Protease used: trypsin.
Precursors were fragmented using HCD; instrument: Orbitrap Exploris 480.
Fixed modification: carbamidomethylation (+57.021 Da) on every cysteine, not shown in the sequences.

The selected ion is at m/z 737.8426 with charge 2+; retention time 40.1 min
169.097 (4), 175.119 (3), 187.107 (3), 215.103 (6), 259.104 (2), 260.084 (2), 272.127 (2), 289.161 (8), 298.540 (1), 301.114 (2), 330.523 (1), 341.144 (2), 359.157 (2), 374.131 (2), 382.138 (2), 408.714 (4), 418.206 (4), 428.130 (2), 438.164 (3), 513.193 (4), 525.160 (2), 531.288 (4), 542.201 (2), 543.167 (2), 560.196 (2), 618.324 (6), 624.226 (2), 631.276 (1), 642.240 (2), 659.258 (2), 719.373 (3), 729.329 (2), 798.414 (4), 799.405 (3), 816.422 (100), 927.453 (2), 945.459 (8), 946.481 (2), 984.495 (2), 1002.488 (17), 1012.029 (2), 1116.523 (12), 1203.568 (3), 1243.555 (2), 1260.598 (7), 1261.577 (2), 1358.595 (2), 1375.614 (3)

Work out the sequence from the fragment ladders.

The precursor ion at m/z 737.8426 carries charge 2+, so its neutral mass is 1473.671 Da.

y series, read from the C-terminus, starting from water plus a proton (19.018):
y1 175.119: +156.101 = R
y2 289.161: +114.042 = N
y3 418.206: +129.045 = E
y4 531.288: +113.082 = L/I
y5 618.324: +87.036 = S
y6 719.373: +101.049 = T
y7 816.422: +97.049 = P
y8 945.459: +129.037 = E
y9 1002.488: +57.029 = G
y10 1116.523: +114.035 = N
y11 1203.568: +87.045 = S
y12 1260.598: +57.030 = G
y13 1375.614: +115.016 = D
Gap from the last y ion to MH+: 99.06 = V

b series (read from the N-terminus; start 1.007, a proton):
b2 215.103: +214.096 = maybe D + V; order not shown
b3 272.127: +57.024 = G
b4 359.157: +87.030 = S
b ion 659.258: +300.101 = an unread stretch

Peptide: VDGSNGEPTSLENR | calculated mass: 1473.670 Da. Telling L from I takes more than these masses.

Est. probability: 0.99
Peak identities: 175.119 [y1], 187.107 [a2], 215.103 [b2], 259.104 [internal GSN], 272.127 [b3], 289.161 [y2], 301.114 [internal NGE], 341.144 [b4-H2O], 359.157 [b4], 374.131 [internal DGSN], 408.714 [y7²⁺], 418.206 [y3], 513.193 [b6-NH3], 531.288 [y4], 618.324 [y5], 642.240 [b7-NH3], 659.258 [b7], 719.373 [y6], 729.329 [precursor-NH3²⁺], 798.414 [y7-H2O], 799.405 [y7-NH3], 816.422 [y7], 927.453 [y8-H2O], 945.459 [y8], 1002.488 [y9], 1116.523 [y10], 1203.568 [y11], 1243.555 [y12-NH3], 1260.598 [y12], 1358.595 [y13-NH3], 1375.614 [y13]